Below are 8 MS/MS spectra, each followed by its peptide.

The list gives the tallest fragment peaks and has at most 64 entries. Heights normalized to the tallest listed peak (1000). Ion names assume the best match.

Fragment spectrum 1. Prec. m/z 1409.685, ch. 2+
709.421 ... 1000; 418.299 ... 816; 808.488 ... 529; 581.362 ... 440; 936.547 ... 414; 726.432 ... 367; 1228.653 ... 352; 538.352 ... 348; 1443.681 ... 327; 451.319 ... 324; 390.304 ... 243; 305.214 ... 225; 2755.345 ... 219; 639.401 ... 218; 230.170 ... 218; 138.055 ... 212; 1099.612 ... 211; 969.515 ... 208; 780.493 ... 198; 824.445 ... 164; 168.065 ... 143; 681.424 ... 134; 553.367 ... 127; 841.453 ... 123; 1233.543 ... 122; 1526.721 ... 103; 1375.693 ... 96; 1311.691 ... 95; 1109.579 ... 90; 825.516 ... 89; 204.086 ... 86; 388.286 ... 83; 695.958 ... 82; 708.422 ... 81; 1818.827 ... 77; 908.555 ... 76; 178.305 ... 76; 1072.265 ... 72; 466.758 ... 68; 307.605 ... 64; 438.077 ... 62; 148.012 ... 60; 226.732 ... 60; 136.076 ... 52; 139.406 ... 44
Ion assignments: imm(Y) (136.076), whole tag (305.214), a(1) (390.304), b(1) (418.299), y(1) (451.319), y(2) (538.352), a(2) (553.367), b(2) (581.362), y(3) (639.401), a(3) (681.424), y(4)-H2O (708.422), b(3) (709.421), y(4) (726.432), a(4) (780.493), b(4) (808.488), y(5) (841.453), a(5) (908.555), b(5) (936.547), y(6) (969.515), b(6) (1099.612), b(7) (1228.653), y(8) (1233.543), b(8)-CH4SO (1311.691), b(8) (1375.693), y(10) (1443.681), y(11)-CH4SO (1526.721), y(13)-CH4SO (1818.827)
Putative IDs:
#1 [+304.2071]-LYQVQYEM[+15.9949]PLC[+45.9877]DQDSTSK[+304.2071] (probable)
Precursor neutral mass: 2817.355 Da

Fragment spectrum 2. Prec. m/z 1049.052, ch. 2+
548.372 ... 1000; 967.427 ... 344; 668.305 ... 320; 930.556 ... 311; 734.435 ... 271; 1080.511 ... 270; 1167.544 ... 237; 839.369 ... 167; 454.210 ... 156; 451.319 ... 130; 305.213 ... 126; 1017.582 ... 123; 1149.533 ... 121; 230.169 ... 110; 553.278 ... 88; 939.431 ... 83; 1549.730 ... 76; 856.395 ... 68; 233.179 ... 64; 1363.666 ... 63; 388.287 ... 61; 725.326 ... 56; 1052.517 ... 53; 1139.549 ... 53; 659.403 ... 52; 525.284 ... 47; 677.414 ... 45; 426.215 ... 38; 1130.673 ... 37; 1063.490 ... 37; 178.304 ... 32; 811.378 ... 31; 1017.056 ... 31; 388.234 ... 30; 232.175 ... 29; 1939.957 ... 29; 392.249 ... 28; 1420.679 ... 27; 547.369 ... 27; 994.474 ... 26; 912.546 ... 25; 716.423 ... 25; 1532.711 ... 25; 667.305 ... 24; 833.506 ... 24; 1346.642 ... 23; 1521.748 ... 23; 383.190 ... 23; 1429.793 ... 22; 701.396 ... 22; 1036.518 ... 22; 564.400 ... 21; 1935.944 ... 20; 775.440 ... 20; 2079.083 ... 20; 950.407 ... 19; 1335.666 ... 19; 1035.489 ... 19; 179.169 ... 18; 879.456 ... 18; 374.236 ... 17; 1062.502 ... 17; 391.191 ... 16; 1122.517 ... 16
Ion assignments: whole tag (305.213), int(PVGE) (383.190), a(1) (426.215), y(1) (451.319), b(1) (454.210), a(2) (525.284), y(2) (548.372), b(2) (553.278), y(3)-H2O (659.403), b(3) (668.305), y(3) (677.414), y(4)-H2O (716.423), b(4) (725.326), y(4) (734.435), a(5) (811.378), y(5) (833.506), b(5) (839.369), y(6)-H2O (912.546), y(6) (930.556), a(6) (939.431), b(6)-NH3 (950.407), b(6) (967.427), y(7) (1017.582), a(7) (1052.517), b(7)-H2O (1062.502), b(7)-NH3 (1063.490), b(7) (1080.511), y(8) (1130.673), a(8) (1139.549), b(8)-H2O (1149.533), b(8) (1167.544), a(10) (1335.666), b(10)-NH3 (1346.642), b(10) (1363.666), b(11) (1420.679), y(11) (1429.793), b(12)-NH3 (1532.711), b(12) (1549.730)
Putative IDs:
#1 [+304.2071]-C[+45.9877]VDGNQLSPVGEPK[+304.2071] (probable)
Precursor neutral mass: 2096.089 Da

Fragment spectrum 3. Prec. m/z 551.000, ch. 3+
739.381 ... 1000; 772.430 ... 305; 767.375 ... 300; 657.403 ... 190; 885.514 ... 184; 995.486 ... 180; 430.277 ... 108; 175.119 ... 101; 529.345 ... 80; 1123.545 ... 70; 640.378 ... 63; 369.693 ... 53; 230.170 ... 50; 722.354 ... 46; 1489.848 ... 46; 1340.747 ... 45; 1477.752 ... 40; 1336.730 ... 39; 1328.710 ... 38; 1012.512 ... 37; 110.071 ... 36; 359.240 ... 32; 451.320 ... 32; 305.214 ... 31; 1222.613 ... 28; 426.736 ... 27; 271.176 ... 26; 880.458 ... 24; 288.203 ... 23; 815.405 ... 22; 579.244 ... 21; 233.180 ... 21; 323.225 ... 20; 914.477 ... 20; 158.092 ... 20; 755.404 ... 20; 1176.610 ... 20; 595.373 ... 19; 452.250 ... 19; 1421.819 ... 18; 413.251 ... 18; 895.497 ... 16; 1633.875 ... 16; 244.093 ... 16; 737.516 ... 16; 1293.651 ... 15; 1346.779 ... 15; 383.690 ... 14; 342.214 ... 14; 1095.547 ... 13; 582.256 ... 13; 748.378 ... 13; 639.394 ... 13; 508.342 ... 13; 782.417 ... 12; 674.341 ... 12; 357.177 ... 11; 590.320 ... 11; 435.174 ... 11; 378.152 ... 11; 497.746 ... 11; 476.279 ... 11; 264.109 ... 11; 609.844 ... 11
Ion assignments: whole tag (305.214), y(1) (451.320), y(2) (508.342), y(3) (595.373), b(1) (737.516), y(5) (815.405), y(6) (914.477)
Putative IDs:
#1 [+304.2071]-K[+304.2071]VC[+45.9877]ASGK[+304.2071] (probable)
Precursor neutral mass: 1649.978 Da

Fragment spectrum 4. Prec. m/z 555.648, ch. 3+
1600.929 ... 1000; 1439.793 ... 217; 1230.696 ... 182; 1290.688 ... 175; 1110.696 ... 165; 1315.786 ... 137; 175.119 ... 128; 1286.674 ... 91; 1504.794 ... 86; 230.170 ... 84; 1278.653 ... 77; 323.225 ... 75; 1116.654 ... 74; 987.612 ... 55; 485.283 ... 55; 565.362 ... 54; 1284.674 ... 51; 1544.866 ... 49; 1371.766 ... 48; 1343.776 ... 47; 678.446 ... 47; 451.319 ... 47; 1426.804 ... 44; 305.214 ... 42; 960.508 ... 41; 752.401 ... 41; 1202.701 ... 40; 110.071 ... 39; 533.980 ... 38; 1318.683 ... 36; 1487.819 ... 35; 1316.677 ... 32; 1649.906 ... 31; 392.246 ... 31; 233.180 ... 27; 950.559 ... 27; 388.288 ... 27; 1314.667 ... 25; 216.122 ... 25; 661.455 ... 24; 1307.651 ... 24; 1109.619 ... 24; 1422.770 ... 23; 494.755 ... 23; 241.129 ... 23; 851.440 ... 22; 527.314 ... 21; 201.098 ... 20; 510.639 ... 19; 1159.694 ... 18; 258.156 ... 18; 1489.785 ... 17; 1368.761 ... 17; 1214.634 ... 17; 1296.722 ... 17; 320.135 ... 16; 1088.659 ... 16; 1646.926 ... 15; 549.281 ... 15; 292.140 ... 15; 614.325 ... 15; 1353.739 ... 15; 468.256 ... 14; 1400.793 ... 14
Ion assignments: y(1) (175.119), y(2)-CH4SO (258.156), whole tag (305.214), b(1) (392.246), y(4)-CH4SO (485.283), a(2) (527.314), y(4) (549.281), y(5)-CH4SO (614.325), b(3) (987.612), a(4) (1088.659), b(4) (1116.654), a(5) (1202.701), b(5) (1230.696), a(6) (1315.786), b(6) (1343.776)
Putative IDs:
#1 [TMTpro]-SYK[TMTpro]ENIM[Oxidation]R (probable)
Explained intensity: 22%; Precursor neutral mass: 1663.922 Da

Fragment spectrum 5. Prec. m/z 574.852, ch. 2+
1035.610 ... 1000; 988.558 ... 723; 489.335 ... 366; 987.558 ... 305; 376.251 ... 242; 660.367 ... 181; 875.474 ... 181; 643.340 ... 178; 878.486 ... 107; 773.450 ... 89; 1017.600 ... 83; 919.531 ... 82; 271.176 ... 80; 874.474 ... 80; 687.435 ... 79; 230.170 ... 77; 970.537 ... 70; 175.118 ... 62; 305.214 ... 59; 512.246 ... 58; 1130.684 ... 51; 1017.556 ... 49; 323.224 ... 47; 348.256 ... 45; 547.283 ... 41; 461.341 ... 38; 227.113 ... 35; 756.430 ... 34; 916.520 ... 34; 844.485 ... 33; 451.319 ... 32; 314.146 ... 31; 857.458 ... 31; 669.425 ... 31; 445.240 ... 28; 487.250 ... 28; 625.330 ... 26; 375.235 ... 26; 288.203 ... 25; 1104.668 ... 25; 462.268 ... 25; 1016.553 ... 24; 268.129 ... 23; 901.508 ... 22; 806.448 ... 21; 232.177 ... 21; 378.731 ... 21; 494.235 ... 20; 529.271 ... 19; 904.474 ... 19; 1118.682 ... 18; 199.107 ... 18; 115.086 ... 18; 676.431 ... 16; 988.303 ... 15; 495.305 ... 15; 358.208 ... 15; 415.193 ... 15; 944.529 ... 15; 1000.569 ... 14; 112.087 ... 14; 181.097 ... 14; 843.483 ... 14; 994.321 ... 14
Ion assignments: imm(R-NH3) (112.087), y(2)-NH3 (271.176), y(2) (288.203), whole tag (305.214), a(1) (348.256), y(3)-NH3 (358.208), y(3) (375.235), b(1) (376.251), y(4)-NH3 (445.240), a(2) (461.341), y(4) (462.268), b(2) (489.335), int(PTSSR) (529.271), y(6)-NH3 (643.340), y(6) (660.367), b(4)-H2O (669.425), b(4) (687.435), y(7)-NH3 (756.430), y(7) (773.450), b(6)-H2O (843.483), b(7)-NH3 (1000.569), b(7) (1017.600)
Putative IDs:
#1 [TMTpro]-ALPTSSRL (secure)
Explained intensity: 32%; Precursor neutral mass: 1147.689 Da

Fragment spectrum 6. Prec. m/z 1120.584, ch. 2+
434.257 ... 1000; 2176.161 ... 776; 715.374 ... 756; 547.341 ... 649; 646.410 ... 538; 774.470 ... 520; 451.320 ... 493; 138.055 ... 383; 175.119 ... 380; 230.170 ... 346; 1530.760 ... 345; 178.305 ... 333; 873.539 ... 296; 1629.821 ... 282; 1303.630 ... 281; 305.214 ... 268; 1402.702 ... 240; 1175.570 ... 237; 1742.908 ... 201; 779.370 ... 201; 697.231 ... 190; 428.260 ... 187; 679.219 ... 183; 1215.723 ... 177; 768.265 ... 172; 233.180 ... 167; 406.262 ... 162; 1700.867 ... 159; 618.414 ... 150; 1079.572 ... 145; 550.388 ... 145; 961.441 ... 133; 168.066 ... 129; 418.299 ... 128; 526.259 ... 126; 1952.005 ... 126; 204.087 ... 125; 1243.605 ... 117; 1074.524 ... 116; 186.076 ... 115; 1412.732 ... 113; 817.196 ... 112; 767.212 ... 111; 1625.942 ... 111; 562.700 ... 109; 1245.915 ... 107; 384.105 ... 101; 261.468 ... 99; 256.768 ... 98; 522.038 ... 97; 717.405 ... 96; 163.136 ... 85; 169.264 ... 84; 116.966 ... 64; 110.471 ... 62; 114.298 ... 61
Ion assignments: y(1) (175.119), whole tag (305.214), a(1) (406.262), b(1) (434.257), b(2) (547.341), a(3) (618.414), b(3) (646.410), y(6)-CH4SO (715.374), b(4) (774.470), y(6) (779.370), b(5) (873.539), y(8)-CH4SO (961.441), y(9)-CH4SO (1074.524), y(10)-CH4SO (1175.570), b(8) (1215.723), y(11)-CH4SO (1303.630), y(12)-CH4SO (1402.702), y(13)-CH4SO (1530.760), y(14)-CH4SO (1629.821), y(15)-CH4SO (1742.908)
Putative IDs:
#1 [TMTpro]-ELVQVQTLMDNM[Oxidation]TLER (probable)
Explained intensity: 53%; Precursor neutral mass: 2239.153 Da

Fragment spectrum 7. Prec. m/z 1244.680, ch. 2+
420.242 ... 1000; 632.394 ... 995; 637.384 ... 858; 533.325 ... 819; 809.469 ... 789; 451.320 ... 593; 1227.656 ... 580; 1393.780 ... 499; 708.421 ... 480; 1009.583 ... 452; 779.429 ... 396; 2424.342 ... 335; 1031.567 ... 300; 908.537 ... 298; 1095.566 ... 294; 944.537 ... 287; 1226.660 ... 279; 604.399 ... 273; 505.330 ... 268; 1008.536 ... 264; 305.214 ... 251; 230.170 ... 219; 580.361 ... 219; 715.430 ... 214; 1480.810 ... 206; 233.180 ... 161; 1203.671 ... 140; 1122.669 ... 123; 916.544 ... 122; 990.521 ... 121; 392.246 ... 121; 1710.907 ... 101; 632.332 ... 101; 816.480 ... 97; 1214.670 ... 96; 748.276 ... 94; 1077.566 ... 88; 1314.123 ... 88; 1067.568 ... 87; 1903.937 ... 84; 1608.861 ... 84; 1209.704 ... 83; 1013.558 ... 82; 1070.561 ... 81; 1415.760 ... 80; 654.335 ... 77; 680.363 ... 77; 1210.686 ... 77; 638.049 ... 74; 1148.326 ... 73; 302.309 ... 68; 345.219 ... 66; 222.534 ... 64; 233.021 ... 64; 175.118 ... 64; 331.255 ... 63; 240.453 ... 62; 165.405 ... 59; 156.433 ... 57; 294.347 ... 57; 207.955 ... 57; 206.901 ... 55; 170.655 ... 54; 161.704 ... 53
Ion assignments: whole tag (305.214), a(1) (392.246), b(1) (420.242), y(1) (451.320), a(2) (505.330), b(2) (533.325), y(2) (580.361), a(3) (604.399), b(3) (632.394), y(3) (637.384), y(4) (708.421), b(4)-CH4SO (715.430), b(4) (779.429), y(5) (809.469), b(5)-CH4SO (816.480), y(6) (908.537), b(6)-CH4SO (944.537), b(6)-H2O (990.521), b(6) (1008.536), y(7) (1009.583), b(7)-CH4SO (1031.567), a(7) (1067.568), b(7)-H2O (1077.566), b(7) (1095.566), y(8) (1122.669), y(9) (1209.704), y(11) (1393.780), y(12) (1480.810)
Putative IDs:
#1 [TMTpro]-DIVM[Oxidation]TQSPSSLTVTAGEK[TMTpro] (secure)
Explained intensity: 73%; Precursor neutral mass: 2487.345 Da

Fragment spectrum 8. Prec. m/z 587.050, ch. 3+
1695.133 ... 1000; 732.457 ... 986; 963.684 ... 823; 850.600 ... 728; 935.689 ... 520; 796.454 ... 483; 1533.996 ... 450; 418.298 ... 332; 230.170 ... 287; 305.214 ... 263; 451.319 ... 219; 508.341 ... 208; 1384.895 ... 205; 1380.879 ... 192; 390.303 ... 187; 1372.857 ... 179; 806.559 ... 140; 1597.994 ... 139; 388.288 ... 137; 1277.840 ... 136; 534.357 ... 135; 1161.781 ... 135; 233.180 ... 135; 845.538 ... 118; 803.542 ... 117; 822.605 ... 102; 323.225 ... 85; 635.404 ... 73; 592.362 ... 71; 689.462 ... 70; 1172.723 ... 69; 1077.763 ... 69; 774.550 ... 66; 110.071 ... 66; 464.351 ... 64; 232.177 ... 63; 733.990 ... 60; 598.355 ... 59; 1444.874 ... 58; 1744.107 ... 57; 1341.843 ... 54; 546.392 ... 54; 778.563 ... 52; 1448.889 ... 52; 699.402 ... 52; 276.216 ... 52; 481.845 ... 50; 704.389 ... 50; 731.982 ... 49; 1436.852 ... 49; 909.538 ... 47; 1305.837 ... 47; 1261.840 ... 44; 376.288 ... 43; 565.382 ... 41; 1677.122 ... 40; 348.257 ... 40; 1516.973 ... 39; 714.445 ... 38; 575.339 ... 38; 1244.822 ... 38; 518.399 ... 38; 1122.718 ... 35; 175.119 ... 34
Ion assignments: whole tag (305.214), a(1) (390.303), b(1) (418.298), y(1) (451.319), y(2)-CH4SO (534.357), y(2) (598.355), y(3)-CH4SO (635.404), y(3) (699.402), y(4)-CH4SO (732.457), y(4) (796.454), a(2) (822.605), y(5)-CH4SO (845.538), b(2) (850.600), y(5) (909.538), a(3) (935.689), b(3) (963.684), b(5) (1161.781), b(6)-CH4SO (1244.822), y(6)-CH4SO (1277.840), y(6) (1341.843)
Putative IDs:
#1 [TMTpro]-IK[TMTpro]IPTM[Oxidation]K[TMTpro] (secure)
Explained intensity: 53%; Precursor neutral mass: 1758.128 Da

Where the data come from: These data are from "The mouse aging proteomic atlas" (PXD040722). The sample was sourced from Mus musculus. Enzyme used for proteolysis: trypsin. Source instrument: Orbitrap Fusion Lumos.